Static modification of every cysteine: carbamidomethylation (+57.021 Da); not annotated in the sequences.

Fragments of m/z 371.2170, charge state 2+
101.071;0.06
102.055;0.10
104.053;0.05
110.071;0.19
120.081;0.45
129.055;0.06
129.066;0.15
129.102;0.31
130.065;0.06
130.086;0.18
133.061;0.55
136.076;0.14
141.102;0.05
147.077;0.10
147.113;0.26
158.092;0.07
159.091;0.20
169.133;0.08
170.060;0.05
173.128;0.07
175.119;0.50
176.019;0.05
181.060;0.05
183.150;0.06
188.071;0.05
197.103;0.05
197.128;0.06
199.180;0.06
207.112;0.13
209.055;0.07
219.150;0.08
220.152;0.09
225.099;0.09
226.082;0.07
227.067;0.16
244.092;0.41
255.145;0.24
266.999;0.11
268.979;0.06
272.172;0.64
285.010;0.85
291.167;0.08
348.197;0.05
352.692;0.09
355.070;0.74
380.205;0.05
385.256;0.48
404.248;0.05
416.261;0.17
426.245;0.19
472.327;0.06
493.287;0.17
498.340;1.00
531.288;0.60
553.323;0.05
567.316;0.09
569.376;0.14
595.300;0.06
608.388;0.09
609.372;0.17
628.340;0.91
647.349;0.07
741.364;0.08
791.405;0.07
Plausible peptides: {"GADLLPR": "secure, 98%"}
Elemental formula: C32H56N10O10
Precursor error: +1.8 ppm
Measured neutral mass: 740.419 Da
Stretches of unproven order: G1-A2
Peak assignments: 175.12 y1+ +R, 272.17 y2+ +P, 385.26 y3+ +L, 498.34 y4+ +L, 129.07 b2+ +GA, 244.09 b3+ +D, 567.32 b6+ +LLP, 158.09 y1-NH3+, 255.15 y2-NH3+, 226.08 b3-H2O+, 101.07 a2+

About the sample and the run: Digestion enzyme: trypsin. The software merged each recognised isotope cluster into one peak at charge 1.